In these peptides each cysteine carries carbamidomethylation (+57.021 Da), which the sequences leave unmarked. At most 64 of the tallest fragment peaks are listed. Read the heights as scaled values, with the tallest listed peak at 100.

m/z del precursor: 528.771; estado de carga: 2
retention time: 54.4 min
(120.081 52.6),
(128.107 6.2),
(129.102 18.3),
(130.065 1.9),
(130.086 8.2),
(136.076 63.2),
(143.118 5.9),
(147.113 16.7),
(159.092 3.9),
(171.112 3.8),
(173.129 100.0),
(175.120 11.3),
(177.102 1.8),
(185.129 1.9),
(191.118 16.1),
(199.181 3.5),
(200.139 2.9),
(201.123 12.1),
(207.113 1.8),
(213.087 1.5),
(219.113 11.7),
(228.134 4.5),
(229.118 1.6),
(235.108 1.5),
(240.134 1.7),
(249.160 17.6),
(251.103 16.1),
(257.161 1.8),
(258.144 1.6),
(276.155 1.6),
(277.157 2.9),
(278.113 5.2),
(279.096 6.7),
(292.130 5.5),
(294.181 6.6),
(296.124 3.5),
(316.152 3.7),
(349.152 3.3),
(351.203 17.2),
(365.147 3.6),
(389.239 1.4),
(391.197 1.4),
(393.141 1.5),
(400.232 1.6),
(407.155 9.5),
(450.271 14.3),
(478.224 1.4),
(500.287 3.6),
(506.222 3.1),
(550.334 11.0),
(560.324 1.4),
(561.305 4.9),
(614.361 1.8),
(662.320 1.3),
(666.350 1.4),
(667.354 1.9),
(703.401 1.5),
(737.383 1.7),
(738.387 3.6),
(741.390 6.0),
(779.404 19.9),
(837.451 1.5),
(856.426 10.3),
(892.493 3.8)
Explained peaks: 173.129 = a2, 136.076 = imm. Y, 120.081 = imm. F, 129.102 = y1-H2O, 351.203 = y3, 147.113 = y1, 251.103 = internal DY-CO, 450.271 = y4, 201.123 = b2, 856.426 = y7, 407.155 = internal DYQ, 130.086 = y1-NH3, 279.096 = internal DY, 294.181 = y2, 741.390 = y6, 292.130 = internal YQ, 561.305 = y5-NH3, 228.134 = internal QV, 316.152 = b3, 506.222 = internal DYQV, 200.139 = internal QV-CO, 277.157 = y2-NH3, 229.118 = internal LD, 391.197 = internal YQV
Sequences that fit: {"SLDYQVGFK": 0.99}
Mods: none | Monoisotopic mass: 1055.5288 Da | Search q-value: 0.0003 | From protein: Bacterial extracellular solute-binding protein, family 5 (TDE_2756, Q73J20) | Species: Treponema denticola | Observed mass: 1055.527 Da

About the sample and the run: Species: Treponema denticola ATCC 35405. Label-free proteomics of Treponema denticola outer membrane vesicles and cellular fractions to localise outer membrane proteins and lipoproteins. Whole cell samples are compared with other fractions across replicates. Recorded for this sample: strain: ATCC 35405. Peptides were generated by digestion with trypsin. Instrument: Q Exactive.